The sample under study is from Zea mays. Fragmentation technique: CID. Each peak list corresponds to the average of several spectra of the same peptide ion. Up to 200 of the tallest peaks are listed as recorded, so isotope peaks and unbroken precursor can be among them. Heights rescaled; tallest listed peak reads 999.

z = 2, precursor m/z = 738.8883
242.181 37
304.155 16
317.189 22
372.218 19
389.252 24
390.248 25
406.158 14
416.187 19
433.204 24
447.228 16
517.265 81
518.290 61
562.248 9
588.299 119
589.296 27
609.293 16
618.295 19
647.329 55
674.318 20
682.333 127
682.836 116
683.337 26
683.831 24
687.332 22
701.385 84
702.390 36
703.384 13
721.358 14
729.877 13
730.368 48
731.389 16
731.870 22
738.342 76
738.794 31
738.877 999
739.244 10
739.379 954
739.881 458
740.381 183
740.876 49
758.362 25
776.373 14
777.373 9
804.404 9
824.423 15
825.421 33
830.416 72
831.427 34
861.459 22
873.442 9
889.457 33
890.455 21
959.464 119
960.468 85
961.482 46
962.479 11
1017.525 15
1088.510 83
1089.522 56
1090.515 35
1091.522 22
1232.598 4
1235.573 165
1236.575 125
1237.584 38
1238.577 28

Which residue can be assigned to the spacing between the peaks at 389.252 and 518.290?
That is a gap of 129.038, so it matches glutamate (E) (residue mass 129.043).

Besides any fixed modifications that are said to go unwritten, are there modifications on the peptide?
The answer is no.

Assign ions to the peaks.
y3+ +AAR = 317.189 | y5+ +AE = 517.265 | y6+ +A = 588.299 | y7+ +L = 701.385 | y8+ +E = 830.416 | y9+ +E = 959.464 | y10+ +E = 1088.510 | y11+ +F = 1235.573 | y11++ = 618.295 | y12++ +K = 682.333 | b2+ +LK = 242.181 | b3+ +F = 389.252 | b4+ +E = 518.290 | b5+ +E = 647.329 | b6+ +E = 776.373 | b7+ +L = 889.457 | y11-H2O++ = 609.293 | b3-NH3+ = 372.218 | b6-H2O+ = 758.362 | a7+ = 861.459 | precursor-H2O++ = 729.877 | precursor-NH3++ = 730.368 | precursor++ = 738.877 | FEE internal = 406.158 | y6+ 13C = 589.296 | y12++ 13C = 682.836 | y12++ 13C2 = 683.337 | y12++ 13C3 = 683.831 | y7+ 13C = 702.390 | y7+ 13C2 = 703.384 | precursor++ 13C = 739.379 | precursor++ 13C2 = 739.881 | precursor++ 13C3 = 740.381 | b6+ 13C = 777.373 | y8+ 13C = 831.427 | b7+ 13C = 890.455 | y9+ 13C = 960.468 | y9+ 13C2 = 961.482 | y9+ 13C3 = 962.479 | y10+ 13C = 1089.522 | y10+ 13C2 = 1090.515 | y10+ 13C3 = 1091.522 | y11+ 13C = 1236.575 | y11+ 13C2 = 1237.584 | y11+ 13C3 = 1238.577

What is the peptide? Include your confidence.
1. LKFEEELAAEAAR 99%

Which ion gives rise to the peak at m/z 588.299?
What appears at m/z 588.299 is y6+, namely the last 6 residues (AAEAAR), charge 1+.

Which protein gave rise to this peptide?
Divinyl chlorophyllide a 8-vinyl-reductase, chloroplastic (DVR, B6SZW0), residues 204 to 216.

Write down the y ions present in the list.
y3, y5, y6, y7, y8, y9, y10, y11 and y12.